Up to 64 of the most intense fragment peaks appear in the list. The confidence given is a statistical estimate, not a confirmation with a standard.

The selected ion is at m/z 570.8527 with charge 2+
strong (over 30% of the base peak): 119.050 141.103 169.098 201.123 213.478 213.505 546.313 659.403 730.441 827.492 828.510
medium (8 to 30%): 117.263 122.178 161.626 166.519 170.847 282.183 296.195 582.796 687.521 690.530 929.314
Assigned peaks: 659.403 (y7), 730.441 (y8 +A), 827.492 (y9 +P), 201.123 (b2 +LS), 296.195 (b3-H2O), 282.183 (internal LPA)
Assignment: LSLPAIATGVAK
Confidence: fairly high
Modified residues: none; Theoretical neutral mass: 1139.6914 Da; Mass error: -0.5 ppm; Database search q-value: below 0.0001; From protein: Probable acyl-CoA dehydrogenase FadE10 (fadE10, P9WQF7); Observed mass: 1139.691 Da

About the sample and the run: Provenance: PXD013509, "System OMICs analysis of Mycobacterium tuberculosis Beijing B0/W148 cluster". organism=Mycobacterium tuberculosis. Conditions of this sample: material: cells; medium: Middlebrook 7H9 with OADC; extract: whole-cell lysate, in-gel trypsin digest. Proteolysis: trypsin. Which instrument? Q Exactive.